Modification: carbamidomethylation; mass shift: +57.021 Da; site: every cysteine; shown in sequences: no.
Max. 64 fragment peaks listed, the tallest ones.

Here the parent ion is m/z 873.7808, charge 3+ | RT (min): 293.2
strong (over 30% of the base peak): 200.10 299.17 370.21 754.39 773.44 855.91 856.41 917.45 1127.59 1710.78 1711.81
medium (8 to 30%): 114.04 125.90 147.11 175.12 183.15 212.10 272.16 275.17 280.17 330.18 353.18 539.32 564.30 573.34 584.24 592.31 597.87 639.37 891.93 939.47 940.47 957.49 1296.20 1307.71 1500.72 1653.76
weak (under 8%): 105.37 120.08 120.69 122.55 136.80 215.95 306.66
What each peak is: y1 (175.12), y5 (639.37), y6 (754.39), y7 (917.45), y9 (1127.59), y9++ (564.30), y13 (1500.72), y16 (1711.81), y16++ (856.41), y17++ (891.93), b2 (200.10), b3 (299.17), b4 (370.21), y18-H2O++ (939.47), b4-NH3 (353.18), internal NP (212.10), internal SAL (272.16), internal PVSALA (539.32), F immonium (120.08)
Top hit: AQVAPVSALAPGGN(+0.98)SGNPIYDFFLGR, low; or AQVAPVSALAPGGNSGN(+0.98)PIYDFFLGR, low

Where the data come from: Sample from Homo sapiens. Digestion enzyme: trypsin. The method of fragmentation was HCD.